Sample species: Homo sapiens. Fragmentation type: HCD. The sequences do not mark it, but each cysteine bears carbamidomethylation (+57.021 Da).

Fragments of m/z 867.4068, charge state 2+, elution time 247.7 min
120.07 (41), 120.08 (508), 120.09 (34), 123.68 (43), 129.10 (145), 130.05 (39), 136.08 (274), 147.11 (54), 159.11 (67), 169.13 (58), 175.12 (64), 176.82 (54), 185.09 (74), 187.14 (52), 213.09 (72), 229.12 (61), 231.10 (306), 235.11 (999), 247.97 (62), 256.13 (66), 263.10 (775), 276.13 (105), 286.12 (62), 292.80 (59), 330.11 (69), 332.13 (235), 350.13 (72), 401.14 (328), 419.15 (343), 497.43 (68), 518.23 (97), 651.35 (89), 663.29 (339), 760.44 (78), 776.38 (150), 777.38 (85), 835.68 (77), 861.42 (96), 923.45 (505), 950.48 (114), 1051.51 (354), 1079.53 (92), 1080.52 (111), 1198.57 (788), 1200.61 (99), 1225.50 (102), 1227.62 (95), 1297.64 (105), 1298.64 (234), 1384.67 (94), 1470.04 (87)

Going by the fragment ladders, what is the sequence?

Charge 2+ and m/z 867.4068 put the neutral mass of the precursor at 1732.799 Da.

y ions, from the C-terminus, starting at water plus a proton (19.018):
y1 120.07: +101.05 = T
y 663.29: +543.22 = a gap, not read here
y 776.38: +113.09 = L/I
y 923.45: +147.07 = F
y 1051.51: +128.06 = Q
y 1198.57: +147.06 = F
y 1297.64: +99.07 = V
y 1384.67: +87.03 = S
Spacing between the final y ion and MH+: 349.14 = tentatively W + Y, order unknown

Here is the b series, read from the N-terminus and starting from a proton (1.007):
b2 263.10: +262.09 = tentatively D + F, or M + M, order unknown
b3 350.13: +87.03 = S
b 1227.62: +877.49 = a gap, not read here

The complement of y 663.29 lies 156.10 from b 1227.62: R
The complement of y 120.07 lies 387.12 from b 1227.62: a gap, not read here

Sequence with mass gaps: [gap 262.09]SSVFQFLR[gap 387.12]T. Read L as L or I.

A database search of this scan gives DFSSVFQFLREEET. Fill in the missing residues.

262.09 = DF (calculated 262.095)
387.12 = EEE (calculated 387.128)
Peptide mass: 1732.794 Da (calculated).

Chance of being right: 0.99
Labelled peaks:
120.07  y1
663.29  y5
776.38  y6
923.45  y7
1051.51  y8
1198.57  y9
1297.64  y10
1384.67  y11
263.10  b2
350.13  b3
1227.62  b10
231.10  y2-H2O
332.13  b3-H2O
419.15  b4-H2O
518.23  b5-H2O
235.11  a2
276.13  internal FQ
120.08  imm(F)